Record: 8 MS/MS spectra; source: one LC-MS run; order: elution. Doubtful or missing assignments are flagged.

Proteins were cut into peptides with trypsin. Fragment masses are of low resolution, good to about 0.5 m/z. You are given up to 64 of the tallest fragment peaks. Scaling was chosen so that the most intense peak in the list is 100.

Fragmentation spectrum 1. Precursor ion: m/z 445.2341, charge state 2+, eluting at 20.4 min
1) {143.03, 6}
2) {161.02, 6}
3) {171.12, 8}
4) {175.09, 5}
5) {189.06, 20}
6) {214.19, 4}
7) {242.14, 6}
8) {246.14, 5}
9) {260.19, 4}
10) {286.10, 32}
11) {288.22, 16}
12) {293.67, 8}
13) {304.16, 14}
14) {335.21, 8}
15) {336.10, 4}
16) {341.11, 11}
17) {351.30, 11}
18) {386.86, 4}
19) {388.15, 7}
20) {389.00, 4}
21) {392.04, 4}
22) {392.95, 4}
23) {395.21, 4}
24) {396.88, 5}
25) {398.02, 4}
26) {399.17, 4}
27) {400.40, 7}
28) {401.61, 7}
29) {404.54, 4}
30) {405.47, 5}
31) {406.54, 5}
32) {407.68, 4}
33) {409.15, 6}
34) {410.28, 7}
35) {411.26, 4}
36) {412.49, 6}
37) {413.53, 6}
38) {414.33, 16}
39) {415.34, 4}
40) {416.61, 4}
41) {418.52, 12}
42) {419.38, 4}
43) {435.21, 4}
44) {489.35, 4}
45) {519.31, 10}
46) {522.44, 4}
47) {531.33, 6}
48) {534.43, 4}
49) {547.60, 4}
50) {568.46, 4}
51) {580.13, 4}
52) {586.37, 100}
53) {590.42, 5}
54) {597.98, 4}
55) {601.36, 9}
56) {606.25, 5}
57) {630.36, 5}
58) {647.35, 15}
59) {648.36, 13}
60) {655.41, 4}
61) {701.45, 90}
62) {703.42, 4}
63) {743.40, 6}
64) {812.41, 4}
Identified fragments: 260.19: y2, 489.35: y4, 586.37: y5, 293.67: y5(2+), 701.45: y6, 351.30: y6(2+), 189.06: b2, 304.16: b3, 630.36: b6, 743.40: b7, 568.46: y5-18, 171.12: b2-18, 286.10: b3-18, 161.02: a2
Call: STDPTQIK
Confidence in the match: 95%
Mods: none

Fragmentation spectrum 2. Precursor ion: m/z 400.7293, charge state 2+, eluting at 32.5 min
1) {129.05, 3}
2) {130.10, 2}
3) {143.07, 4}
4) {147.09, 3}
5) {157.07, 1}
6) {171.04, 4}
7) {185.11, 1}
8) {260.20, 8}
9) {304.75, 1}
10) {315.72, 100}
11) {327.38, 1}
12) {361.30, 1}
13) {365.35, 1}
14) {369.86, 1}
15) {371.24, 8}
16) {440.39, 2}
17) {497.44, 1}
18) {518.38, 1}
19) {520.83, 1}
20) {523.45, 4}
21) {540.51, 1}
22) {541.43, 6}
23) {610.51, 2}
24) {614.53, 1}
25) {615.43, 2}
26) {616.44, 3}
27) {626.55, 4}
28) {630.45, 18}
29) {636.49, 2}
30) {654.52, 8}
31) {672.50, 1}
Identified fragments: no assignments
Call: unidentified

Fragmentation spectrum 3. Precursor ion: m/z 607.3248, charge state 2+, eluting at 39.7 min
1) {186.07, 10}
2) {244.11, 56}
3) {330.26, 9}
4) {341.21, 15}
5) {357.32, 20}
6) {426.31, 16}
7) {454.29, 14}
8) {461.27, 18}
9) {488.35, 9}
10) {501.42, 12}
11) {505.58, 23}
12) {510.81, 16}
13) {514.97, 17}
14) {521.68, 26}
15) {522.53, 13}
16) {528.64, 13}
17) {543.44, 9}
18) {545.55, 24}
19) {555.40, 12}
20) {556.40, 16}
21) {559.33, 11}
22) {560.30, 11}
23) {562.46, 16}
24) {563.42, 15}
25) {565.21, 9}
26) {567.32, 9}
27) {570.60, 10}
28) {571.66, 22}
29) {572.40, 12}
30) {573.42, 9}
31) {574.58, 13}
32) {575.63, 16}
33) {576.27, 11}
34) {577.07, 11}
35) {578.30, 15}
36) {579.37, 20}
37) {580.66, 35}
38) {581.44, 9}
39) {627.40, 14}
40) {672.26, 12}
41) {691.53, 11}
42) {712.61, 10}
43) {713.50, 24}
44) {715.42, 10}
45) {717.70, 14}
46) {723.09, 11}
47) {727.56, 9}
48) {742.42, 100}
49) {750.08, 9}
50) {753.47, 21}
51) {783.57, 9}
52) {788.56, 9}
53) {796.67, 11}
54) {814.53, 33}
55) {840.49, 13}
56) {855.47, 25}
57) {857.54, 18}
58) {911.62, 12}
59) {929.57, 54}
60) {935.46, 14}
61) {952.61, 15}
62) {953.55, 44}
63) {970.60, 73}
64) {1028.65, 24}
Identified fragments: 244.11: y2, 357.32: y3, 713.50: y6, 814.53: y7, 929.57: y8, 1028.65: y9, 514.97: y9(2+), 186.07: b2, 501.42: b5, 857.54: b8, 970.60: b9, 840.49: b8-17, 952.61: b9-18, 953.55: b9-17
Call: ANVDTDQIIPK
Confidence in the match: 95%
Mods: none

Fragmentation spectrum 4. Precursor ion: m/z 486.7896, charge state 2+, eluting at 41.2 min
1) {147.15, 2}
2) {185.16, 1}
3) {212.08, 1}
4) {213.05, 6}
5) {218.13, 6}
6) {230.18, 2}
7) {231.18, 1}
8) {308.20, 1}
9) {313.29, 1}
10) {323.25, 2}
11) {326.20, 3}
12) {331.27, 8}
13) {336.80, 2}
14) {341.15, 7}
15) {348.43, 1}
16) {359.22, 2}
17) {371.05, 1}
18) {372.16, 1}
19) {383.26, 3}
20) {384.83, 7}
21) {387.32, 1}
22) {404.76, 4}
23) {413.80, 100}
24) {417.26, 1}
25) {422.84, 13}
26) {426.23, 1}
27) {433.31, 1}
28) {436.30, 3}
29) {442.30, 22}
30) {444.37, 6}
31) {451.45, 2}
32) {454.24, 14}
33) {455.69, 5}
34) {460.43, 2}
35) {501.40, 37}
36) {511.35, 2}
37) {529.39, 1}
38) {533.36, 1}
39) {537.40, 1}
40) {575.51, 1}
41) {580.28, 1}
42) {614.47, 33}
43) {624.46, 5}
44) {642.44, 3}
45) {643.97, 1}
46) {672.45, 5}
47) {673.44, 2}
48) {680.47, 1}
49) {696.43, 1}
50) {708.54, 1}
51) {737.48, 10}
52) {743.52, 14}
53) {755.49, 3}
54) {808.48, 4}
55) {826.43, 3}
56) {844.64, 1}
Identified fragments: 672.45: y6, 336.80: y6(2+), 743.52: y7, 422.84: y8(2+), 230.18: b2, 614.47: b6, 341.15: y3-18, 413.80: y8-18(2+), 213.05: b2-17, 808.48: b8-18, 673.44: y6 M+1
Call: QTALAELVK
Confidence in the match: 65%
Close rivals: something unlisted, 35%

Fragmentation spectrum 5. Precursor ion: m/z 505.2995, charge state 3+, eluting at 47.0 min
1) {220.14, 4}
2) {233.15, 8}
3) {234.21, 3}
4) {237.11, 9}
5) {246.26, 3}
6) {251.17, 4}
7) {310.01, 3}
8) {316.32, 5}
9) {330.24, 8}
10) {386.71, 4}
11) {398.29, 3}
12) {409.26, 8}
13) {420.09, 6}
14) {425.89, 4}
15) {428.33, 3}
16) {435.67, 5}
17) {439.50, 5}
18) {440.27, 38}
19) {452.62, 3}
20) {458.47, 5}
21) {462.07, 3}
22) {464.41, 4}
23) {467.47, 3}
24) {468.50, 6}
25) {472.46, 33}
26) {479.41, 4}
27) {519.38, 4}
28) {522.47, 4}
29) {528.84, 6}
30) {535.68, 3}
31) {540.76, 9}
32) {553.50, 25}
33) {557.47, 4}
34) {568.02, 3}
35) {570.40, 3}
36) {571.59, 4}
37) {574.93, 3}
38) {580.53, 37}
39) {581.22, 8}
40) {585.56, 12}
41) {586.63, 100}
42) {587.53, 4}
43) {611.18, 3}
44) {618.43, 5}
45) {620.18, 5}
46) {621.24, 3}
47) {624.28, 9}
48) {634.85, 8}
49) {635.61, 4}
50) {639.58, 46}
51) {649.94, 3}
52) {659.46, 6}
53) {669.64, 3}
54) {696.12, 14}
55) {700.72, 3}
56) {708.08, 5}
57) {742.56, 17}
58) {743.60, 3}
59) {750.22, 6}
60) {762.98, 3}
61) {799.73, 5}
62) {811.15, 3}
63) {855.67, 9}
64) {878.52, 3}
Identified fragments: no assignments
Call: not identified

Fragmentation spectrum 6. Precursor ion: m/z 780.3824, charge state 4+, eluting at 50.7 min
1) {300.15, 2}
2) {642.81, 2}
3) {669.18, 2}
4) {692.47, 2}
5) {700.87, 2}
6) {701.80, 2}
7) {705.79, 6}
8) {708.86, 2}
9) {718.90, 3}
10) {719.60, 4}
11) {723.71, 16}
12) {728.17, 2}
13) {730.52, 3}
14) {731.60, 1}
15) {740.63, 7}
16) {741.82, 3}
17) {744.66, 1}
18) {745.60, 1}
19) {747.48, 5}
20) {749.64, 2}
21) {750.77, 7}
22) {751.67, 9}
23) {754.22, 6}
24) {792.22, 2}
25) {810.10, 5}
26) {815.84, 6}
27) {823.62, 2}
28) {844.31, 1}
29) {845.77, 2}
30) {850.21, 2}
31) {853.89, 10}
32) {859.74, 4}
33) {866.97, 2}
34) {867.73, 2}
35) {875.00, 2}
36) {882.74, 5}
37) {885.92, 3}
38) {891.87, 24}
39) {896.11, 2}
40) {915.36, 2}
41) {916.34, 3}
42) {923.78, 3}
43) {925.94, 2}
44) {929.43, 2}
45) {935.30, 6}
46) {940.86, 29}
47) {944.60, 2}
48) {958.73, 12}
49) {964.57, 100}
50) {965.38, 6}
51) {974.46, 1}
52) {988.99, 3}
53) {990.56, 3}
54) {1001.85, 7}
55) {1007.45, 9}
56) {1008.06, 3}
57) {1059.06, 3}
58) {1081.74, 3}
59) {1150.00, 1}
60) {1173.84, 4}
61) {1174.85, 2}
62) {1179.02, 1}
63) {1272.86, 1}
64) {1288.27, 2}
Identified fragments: 730.52: y6, 823.62: y15(2+), 866.97: y16(2+), 853.89: y23(3+), 891.87: y24(3+), 940.86: y25(3+), 1007.45: y27(3+), 958.73: b26(3+) or y26-17(3+), 964.57: b17-18(2+) or y26(3+), 731.60: y6 M+1
Call: VEAFNNAQEHFVSHVHVGAAEDHYLAVK
Confidence in the match: 98%
Mods: none

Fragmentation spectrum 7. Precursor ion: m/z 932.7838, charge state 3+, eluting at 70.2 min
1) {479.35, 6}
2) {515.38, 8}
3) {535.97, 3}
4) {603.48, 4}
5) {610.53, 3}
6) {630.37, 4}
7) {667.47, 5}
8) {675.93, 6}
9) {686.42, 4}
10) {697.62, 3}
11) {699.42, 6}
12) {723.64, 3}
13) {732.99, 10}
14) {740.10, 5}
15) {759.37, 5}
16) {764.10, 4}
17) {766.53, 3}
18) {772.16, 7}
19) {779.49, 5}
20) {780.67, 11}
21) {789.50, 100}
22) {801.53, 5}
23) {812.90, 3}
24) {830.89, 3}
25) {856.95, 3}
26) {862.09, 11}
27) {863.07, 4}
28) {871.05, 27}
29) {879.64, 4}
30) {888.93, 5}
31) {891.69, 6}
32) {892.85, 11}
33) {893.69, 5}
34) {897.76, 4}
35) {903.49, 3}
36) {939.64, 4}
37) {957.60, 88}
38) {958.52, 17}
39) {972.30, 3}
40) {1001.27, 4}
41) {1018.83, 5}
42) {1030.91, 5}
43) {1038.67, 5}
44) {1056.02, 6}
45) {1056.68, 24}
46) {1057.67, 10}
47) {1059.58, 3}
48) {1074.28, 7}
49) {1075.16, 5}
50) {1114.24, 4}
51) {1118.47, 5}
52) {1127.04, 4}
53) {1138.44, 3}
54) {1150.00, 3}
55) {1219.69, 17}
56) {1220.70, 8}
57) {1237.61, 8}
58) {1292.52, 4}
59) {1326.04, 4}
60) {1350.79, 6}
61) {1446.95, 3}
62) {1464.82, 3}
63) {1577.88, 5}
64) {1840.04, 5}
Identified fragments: no assignments
Call: unidentified

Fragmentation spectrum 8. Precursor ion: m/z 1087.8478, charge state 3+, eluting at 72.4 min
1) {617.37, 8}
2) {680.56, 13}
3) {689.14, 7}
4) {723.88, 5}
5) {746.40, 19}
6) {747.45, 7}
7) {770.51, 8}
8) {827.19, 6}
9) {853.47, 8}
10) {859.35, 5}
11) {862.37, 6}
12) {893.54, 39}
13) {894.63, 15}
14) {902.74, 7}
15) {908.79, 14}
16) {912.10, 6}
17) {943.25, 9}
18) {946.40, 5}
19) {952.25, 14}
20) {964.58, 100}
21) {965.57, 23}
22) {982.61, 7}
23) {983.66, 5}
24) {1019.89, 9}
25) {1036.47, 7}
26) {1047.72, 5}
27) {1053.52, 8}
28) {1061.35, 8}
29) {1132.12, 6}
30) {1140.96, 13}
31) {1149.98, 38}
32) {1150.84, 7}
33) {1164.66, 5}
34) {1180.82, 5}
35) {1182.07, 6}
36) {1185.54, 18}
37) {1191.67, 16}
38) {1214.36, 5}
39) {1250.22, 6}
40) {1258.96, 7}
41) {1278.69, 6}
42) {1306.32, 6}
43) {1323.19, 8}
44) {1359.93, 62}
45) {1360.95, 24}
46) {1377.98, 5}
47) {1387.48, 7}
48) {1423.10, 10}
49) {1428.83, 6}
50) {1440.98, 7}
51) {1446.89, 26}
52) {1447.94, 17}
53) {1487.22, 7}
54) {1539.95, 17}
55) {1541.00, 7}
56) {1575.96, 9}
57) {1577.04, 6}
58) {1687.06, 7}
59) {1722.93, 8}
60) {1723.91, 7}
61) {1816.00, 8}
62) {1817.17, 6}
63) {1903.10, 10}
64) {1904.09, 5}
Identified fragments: no assignments
Call: none found